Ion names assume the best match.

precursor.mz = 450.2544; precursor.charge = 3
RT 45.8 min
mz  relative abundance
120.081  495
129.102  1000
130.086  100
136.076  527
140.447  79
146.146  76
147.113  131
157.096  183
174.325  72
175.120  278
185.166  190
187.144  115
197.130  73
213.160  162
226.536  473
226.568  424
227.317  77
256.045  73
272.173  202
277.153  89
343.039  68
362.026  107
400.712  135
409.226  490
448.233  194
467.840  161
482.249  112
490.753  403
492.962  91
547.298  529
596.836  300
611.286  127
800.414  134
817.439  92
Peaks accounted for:
m/z 175.120: y1 +R
m/z 817.439: y6
m/z 409.226: y6(2+)
m/z 490.753: y7(2+) +Y
m/z 547.298: y8(2+) +L
m/z 596.836: y9(2+) +V
m/z 157.096: b2 +GV
m/z 800.414: y6-NH3
m/z 400.712: y6-NH3(2+)
m/z 482.249: y7-NH3(2+)
m/z 129.102: a2
m/z 185.166: VL-CO internal
m/z 213.160: VL internal
m/z 277.153: LY internal
m/z 120.081: imm F
m/z 136.076: imm Y
Putative peptide: GVVLYPFQNRR, 99%
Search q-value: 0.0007
Neutral mass: 1347.741 Da

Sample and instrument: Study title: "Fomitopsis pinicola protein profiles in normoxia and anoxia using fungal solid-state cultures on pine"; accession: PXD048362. Source species: Fomitopsis pinicola. Enzyme: trypsin. Data were collected on Orbitrap Exploris 480.